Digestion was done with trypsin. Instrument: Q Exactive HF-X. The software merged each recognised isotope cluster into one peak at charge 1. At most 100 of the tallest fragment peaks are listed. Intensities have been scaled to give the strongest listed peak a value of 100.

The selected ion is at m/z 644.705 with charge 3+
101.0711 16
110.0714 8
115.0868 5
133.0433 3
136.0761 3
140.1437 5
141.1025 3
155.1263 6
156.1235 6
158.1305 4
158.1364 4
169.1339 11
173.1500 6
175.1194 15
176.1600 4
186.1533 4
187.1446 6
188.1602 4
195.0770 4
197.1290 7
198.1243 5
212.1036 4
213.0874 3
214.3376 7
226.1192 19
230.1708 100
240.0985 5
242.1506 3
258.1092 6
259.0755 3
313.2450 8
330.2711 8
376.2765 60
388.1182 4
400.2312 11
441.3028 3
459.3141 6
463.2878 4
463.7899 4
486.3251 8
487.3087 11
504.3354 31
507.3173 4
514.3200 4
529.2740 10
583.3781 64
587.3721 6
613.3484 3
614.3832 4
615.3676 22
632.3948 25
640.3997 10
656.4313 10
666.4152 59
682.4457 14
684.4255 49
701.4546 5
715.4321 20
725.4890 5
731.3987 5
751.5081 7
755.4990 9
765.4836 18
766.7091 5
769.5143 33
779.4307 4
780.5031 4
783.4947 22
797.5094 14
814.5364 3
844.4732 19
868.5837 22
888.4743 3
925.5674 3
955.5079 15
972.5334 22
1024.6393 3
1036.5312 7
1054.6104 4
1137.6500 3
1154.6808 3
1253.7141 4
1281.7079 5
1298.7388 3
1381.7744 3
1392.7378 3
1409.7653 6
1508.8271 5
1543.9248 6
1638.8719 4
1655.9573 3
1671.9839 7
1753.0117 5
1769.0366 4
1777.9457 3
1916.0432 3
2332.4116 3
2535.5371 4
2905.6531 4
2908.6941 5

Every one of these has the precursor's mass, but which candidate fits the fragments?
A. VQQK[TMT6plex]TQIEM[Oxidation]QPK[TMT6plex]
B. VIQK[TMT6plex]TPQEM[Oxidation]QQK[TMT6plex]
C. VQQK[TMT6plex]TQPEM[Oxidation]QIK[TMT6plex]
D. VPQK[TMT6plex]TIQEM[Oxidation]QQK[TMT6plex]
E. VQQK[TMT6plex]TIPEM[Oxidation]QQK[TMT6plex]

Candidate D.

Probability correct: 0.99
Ions assigned: [(376.28, "y1"), (504.34, "y2"), (632.39, "y3"), (779.43, "y4"), (1036.53, "y6"), (197.13, "b2"), (682.45, "b4"), (783.49, "b5"), (1024.64, "b7"), (486.33, "y2-H2O"), (487.31, "y2-NH3"), (614.38, "y3-H2O"), (615.37, "y3-NH3"), (715.43, "y4-CH4SO"), (844.47, "y5-CH4SO"), (972.53, "y6-CH4SO"), (1543.92, "y9-CH4SO"), (1671.98, "y10-CH4SO"), (1769.04, "y11-CH4SO"), (765.48, "b5-H2O"), (169.13, "a2"), (755.50, "a5"), (583.38, "internal PQK[TMT6plex]"), (587.37, "internal QK[TMT6plex]T"), (684.43, "internal PQK[TMT6plex]T"), (797.51, "internal PQK[TMT6plex]TI"), (925.57, "internal PQK[TMT6plex]TIQ"), (101.07, "immonium Q"), (230.17, "whole tag")]